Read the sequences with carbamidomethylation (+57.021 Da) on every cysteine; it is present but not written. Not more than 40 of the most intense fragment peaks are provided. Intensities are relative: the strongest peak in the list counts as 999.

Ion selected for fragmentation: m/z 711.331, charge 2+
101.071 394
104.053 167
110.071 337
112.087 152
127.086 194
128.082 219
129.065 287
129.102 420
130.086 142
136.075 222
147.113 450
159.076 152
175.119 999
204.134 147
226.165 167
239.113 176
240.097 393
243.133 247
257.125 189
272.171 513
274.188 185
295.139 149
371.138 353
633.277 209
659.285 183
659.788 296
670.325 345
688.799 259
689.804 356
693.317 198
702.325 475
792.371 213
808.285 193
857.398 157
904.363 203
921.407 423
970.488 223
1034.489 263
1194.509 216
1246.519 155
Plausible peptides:
  QQMLENQM[Oxidation]EVR	0.99
Mods: oxidation on M8
Chemical formula: C56H96N18O21S2
Theoretical neutral mass: 1420.6439 Da
Share of listed intensity explained: 40%
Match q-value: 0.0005
Species: Mus musculus
Residues whose order the peaks leave open: N6-E9
Ion assignments:
101.071: a1
104.053: imm. M
112.087: imm. R-NH3
175.119: y1
239.113: b2-H2O
240.097: b2-NH3
257.125: b2
274.188: y2
371.138: b3-NH3
702.325: prec-H2O²⁺
792.371: y6
921.407: y7
1034.489: y8

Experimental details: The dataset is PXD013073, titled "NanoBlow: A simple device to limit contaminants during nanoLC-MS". Taxonomy: Mus musculus. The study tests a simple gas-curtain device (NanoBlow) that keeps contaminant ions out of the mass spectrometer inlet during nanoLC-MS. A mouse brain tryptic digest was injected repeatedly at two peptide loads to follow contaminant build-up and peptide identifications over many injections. Whole mouse brain lysed in SDC, reduced/alkylated, trypsin digested, HLB-SPE cleanup; Easy-nLC 1000 with 7 cm C18-AQ column, 12 or 120 min gradients, Q Exactive positive mode, top-15 DDA HCD. The digest was prepared with trypsin. Mass spectrometer: Q Exactive. Fragmentation method: HCD.